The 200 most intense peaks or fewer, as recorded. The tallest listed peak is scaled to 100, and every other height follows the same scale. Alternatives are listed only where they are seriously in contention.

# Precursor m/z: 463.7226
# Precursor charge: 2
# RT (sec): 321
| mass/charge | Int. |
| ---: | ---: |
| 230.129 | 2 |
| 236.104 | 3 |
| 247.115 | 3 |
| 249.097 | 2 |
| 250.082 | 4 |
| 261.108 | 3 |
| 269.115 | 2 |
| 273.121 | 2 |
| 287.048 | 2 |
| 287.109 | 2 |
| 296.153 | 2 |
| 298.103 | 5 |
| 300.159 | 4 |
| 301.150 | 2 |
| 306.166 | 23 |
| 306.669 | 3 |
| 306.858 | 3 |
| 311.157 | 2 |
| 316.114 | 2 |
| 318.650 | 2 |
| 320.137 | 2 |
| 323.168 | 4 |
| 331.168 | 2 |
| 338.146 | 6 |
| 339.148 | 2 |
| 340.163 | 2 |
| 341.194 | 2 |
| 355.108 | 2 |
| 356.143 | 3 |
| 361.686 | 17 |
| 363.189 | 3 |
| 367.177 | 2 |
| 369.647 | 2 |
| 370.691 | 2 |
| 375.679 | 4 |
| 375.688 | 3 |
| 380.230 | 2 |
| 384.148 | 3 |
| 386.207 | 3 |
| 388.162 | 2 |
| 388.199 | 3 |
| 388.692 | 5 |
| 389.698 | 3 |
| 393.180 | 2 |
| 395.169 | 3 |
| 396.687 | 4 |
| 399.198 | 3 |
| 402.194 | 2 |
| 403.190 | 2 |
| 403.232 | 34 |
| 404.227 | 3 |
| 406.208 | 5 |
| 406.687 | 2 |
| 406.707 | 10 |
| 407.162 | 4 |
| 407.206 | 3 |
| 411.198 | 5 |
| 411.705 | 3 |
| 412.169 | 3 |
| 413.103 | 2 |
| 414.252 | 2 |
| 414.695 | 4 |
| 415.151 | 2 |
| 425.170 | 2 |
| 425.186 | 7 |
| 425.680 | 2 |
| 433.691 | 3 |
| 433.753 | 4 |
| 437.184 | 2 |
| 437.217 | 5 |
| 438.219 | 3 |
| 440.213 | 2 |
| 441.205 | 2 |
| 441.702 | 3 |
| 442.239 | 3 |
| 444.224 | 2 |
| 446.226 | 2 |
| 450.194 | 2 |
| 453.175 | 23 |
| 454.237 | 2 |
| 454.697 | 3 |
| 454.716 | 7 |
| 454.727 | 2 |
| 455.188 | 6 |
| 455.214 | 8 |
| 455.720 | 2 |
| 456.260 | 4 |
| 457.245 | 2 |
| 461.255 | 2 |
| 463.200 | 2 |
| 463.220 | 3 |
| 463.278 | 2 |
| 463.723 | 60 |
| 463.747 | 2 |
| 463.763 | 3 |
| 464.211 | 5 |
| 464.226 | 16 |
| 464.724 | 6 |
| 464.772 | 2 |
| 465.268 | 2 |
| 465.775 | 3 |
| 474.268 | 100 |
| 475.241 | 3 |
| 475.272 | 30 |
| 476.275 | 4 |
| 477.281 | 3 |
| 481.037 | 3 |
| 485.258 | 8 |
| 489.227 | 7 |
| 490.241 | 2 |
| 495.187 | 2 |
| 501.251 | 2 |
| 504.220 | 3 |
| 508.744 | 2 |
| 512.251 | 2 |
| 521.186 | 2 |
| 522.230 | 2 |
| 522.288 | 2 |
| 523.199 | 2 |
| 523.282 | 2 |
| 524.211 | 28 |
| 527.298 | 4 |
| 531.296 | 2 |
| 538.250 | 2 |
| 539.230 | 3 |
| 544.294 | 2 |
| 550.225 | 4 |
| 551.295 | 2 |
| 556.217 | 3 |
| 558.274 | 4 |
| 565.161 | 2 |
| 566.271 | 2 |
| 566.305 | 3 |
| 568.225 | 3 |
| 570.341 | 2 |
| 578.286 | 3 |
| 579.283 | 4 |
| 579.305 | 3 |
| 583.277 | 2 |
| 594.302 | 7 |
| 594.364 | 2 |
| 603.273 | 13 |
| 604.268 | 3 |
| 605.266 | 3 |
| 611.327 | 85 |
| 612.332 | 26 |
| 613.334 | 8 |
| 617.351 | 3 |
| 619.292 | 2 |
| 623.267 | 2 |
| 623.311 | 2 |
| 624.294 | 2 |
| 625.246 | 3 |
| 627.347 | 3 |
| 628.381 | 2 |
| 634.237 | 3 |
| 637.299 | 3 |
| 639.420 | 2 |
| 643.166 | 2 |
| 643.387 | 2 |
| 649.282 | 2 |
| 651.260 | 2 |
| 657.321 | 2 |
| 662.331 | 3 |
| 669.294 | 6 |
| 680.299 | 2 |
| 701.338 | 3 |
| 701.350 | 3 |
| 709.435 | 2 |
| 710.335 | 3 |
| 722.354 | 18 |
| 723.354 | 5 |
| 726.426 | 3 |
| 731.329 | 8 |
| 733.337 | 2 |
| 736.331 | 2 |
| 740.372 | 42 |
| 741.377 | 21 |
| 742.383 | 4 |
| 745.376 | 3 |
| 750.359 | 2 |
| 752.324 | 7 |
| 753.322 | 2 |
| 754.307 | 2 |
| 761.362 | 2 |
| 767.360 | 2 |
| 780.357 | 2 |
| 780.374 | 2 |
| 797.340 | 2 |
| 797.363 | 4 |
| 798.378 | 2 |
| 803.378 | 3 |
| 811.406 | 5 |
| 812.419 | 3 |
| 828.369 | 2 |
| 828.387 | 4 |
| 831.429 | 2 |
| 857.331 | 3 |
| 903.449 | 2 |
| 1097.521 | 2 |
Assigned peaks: 403.232 y3 +IDR, 474.268 y4 +A, 611.327 y5 +H, 306.166 y5(2+), 740.372 y6 +E, 370.691 y6(2+), 811.406 y7 +A, 406.208 y7(2+), 316.114 b3 +DAE, 453.175 b4 +H, 524.211 b5 +A, 637.299 b6 +I, 752.324 b7 +D, 273.121 y2-17, 386.207 y3-17, 456.260 y4-18, 457.245 y4-17, 594.302 y5-17, 722.354 y6-18, 361.686 y6-18(2+), 298.103 b3-18, 619.292 b6-18, 454.716 prec-18(2+), 455.214 prec-17(2+), 463.723 prec(2+), 300.159 AID internal, 320.137 AEH-18 internal, 338.146 AEH internal, 437.217 HAID internal, 306.669 y5(2+) 13C, 339.148 AEH internal 13C, 438.219 HAID internal 13C, 455.720 prec-17(2+) 13C, 475.272 y4 13C, 476.275 y4 13C2, 612.332 y5 13C, 613.334 y5 13C2, 723.354 y6-18 13C, 741.377 y6 13C, 742.383 y6 13C2, 753.322 b7 13C
Best match: DAEHAIDR (prob. 0.99)
Modifications: none; Calculated monoisotopic mass: 925.4254 Da; Precursor mass error: +5.7 ppm; Share of listed intensity explained: 57%; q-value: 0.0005; Source protein: Serine/arginine-rich splicing factor 2 (XAT740_LOCUS31156, A0A815GXS7); Neutral mass: 925.431 Da

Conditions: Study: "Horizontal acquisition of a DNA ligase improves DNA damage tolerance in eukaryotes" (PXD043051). This one is from Adineta vaga. Sample details: material: whole animal soluble protein extract. Protease used: trypsin. The mass spectrometer was timsTOF Pro.